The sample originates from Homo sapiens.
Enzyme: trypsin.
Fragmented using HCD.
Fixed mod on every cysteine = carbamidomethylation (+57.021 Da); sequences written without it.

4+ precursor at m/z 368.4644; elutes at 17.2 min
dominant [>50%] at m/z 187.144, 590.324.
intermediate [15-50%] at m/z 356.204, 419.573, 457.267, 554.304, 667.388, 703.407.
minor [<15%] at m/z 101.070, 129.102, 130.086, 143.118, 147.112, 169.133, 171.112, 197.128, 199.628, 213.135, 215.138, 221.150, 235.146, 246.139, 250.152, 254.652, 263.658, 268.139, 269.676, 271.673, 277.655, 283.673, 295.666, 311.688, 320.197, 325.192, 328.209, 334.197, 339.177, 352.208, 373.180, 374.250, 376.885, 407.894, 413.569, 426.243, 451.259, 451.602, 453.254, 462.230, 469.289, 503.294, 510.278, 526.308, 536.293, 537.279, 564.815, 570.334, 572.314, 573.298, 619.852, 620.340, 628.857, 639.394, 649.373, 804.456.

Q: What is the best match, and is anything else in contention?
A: TLQRAPTISERAK, 99%

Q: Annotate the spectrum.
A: 147.112 y1 +K, 374.250 y3 +RA, 503.294 y4 +E, 590.324 y5 +S, 295.666 y5 2+, 703.407 y6 +I, 352.208 y6 2+, 804.456 y7 +T, 451.259 y8 2+ +P, 376.885 y10 3+ +RA, 628.857 y11 2+ +Q, 419.573 y11 3+, 457.267 y12 3+ +L, 215.138 b2 +TL, 250.152 b4 2+ +QR, 570.334 b5 +A, 667.388 b6 +P, 334.197 b6 2+, 129.102 y1-H2O, 130.086 y1-NH3, 572.314 y5-H2O, 573.298 y5-NH3, 619.852 y11-H2O 2+, 620.340 y11-NH3 2+, 197.128 b2-H2O, 649.373 b6-H2O, 187.144 a2, 639.394 a6, 356.204 internal-QRA, 373.180 internal-SER, 426.243 internal-RAPT, 453.254 internal-QRAP, 469.289 internal-LQRA, 101.070 imm. Q

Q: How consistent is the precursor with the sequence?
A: The theoretical value, m/z 368.4651, yields a relative error of -2.0 ppm.

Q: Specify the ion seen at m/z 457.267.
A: For m/z 457.267, the assignment is y12 3+: the last 12 residues (LQRAPTISERAK), charge 3+.

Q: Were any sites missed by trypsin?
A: It contains 2, located after R4 and R11.